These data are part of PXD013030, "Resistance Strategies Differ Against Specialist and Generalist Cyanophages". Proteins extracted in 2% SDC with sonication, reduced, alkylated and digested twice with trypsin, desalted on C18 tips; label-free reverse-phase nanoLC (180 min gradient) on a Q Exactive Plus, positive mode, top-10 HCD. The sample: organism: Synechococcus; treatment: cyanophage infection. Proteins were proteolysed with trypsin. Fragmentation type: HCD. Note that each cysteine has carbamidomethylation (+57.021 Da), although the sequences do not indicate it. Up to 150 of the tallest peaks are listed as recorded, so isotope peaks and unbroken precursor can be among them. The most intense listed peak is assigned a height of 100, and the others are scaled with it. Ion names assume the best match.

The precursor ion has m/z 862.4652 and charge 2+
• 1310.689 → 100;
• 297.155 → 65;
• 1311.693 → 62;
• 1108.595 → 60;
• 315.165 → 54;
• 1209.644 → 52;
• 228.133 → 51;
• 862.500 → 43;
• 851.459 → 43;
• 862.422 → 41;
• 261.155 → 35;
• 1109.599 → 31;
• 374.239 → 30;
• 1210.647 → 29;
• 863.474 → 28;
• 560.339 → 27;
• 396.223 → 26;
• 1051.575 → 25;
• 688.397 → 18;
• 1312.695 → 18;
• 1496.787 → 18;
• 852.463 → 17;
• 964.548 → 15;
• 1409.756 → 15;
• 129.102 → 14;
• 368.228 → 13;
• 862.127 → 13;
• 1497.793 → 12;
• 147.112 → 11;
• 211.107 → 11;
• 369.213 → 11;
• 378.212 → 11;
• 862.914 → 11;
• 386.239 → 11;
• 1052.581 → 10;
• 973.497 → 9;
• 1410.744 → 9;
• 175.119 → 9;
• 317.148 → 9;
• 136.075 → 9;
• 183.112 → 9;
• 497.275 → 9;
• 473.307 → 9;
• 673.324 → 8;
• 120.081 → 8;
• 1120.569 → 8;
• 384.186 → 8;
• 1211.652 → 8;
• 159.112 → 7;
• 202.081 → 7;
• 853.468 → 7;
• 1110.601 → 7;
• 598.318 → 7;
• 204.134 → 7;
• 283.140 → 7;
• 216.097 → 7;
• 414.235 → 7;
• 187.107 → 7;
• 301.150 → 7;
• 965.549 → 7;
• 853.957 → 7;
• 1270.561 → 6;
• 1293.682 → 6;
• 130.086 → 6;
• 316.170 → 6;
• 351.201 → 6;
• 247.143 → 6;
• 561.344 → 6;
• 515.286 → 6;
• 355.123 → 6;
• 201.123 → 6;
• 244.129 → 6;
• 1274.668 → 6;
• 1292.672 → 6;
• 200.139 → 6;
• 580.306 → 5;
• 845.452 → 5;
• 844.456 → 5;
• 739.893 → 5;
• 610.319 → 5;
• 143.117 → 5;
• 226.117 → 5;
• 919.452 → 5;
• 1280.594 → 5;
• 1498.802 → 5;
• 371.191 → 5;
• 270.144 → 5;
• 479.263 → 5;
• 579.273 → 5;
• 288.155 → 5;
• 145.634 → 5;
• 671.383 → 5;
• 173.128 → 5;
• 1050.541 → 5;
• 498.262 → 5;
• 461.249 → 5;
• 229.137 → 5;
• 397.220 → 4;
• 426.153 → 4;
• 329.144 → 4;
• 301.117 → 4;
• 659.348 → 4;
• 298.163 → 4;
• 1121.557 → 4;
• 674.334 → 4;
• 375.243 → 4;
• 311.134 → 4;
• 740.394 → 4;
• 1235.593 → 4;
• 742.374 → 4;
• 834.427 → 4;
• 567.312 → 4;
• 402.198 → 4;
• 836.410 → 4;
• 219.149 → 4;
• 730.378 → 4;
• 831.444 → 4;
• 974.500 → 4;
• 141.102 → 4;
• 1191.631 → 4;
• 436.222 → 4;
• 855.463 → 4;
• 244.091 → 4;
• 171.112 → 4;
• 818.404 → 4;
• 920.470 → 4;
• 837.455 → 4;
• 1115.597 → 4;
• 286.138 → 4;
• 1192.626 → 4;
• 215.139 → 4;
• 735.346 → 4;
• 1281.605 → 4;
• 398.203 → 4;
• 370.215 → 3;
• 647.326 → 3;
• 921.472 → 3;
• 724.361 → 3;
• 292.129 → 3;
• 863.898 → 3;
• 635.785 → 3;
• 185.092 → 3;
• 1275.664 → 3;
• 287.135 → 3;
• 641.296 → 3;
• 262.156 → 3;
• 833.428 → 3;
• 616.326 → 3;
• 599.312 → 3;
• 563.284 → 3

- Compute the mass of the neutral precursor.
  1722.916 Da [(m/z − 1.00728) × 2].

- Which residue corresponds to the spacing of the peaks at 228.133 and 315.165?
  The residue mass of serine (S) is 87.032, which matches the gap of 87.032.

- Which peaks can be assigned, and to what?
  y1+ (147.11), y2+ (261.16), y3+ (374.24), y4+ (473.31), y5+ (560.34), y6+ (688.40), y7+ (851.46), y8+ (964.55), y9+ (1051.58), y10+ (1108.60), y11+ (1209.64), y12+ (1310.69), y13+ (1409.76), y14+ (1496.79), b2+ (228.13), b3+ (315.17), b4+ (414.24), b5+ (515.29), b6+ (616.33), y1-H2O+ (129.10), y1-NH3+ (130.09), y2-NH3+ (244.13), y7-NH3+ (834.43), y11-H2O+ (1191.63), y12-H2O+ (1292.67), y14-H2O++ (739.89), b2-NH3+ (211.11), b3-H2O+ (297.16), b4-H2O+ (396.22), b5-H2O+ (497.28), b6-H2O+ (598.32), b8-H2O+ (742.37), a2+ (200.14), a4+ (386.24), precursor-NH3++ (853.96), int(SV-CO) (159.11), int(VT-CO) (173.13), int(VT-H2O) (183.11), int(SV) (187.11), int(VT) (201.12), int(NS) (202.08), int(QS) (216.10), int(SVT-H2O) (270.14), int(NSV-H2O) (283.14), int(SVT) (288.16), int(YQ) (292.13), int(NSV) (301.15), int(NSVT) (402.20), imm Y (136.08), b2+ M+1 (229.14), y2+ M+1 (262.16), b3+ M+1 (316.17), y3+ M+1 (375.24), y5+ M+1 (561.34), y14-H2O++ M+1 (740.39), y7+ M+1 (852.46), y7+ M+2 (853.47), y8+ M+1 (965.55), y9+ M+1 (1052.58), y10+ M+1 (1109.60), y10+ M+2 (1110.60), y11-H2O+ M+1 (1192.63), y11+ M+1 (1210.65), y11+ M+2 (1211.65), y12-H2O+ M+1 (1293.68), y12+ M+1 (1311.69), y12+ M+2 (1312.70), y14+ M+1 (1497.79), y14+ M+2 (1498.80)

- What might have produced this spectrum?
  LNSVTTGSIYQSVINK
Assignment confidence: 0.99